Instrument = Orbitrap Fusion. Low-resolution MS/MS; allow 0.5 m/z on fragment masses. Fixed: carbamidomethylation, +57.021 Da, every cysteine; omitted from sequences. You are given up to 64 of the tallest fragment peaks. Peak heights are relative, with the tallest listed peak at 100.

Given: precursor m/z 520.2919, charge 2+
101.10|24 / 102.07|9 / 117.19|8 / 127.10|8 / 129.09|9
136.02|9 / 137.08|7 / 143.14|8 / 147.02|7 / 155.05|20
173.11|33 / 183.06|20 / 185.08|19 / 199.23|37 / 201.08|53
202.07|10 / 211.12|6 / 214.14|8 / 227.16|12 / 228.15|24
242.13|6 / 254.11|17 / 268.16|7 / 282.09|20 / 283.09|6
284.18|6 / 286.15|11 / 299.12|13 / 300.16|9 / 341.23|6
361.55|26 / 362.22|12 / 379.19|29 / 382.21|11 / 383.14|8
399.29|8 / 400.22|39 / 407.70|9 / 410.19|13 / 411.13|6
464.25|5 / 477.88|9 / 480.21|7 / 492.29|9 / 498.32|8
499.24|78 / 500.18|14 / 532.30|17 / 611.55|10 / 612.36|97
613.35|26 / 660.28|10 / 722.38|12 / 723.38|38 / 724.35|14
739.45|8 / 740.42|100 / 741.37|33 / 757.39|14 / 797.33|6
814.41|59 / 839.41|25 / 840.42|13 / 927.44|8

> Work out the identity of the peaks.
173.11 = a2, 183.06 = b2-H2O, 185.08 = y1, 201.08 = b2, 268.16 = y2-H2O, 282.09 = b3-H2O, 286.15 = y2, 300.16 = b3, 382.21 = y3-H2O, 400.22 = y3, 410.19 = b4-H2O, 499.24 = y4, 500.18 = y4 iso1, 612.36 = y5, 613.35 = y5 iso1, 722.38 = y6-H2O, 723.38 = y6-NH3, 724.35 = y6-NH3 iso1, 740.42 = y6, 741.37 = y6 iso1, 839.41 = y7, 840.42 = y7 iso1

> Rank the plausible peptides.
EAVQLVNTR(+10) [0.99]

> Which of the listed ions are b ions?
b2 and b3.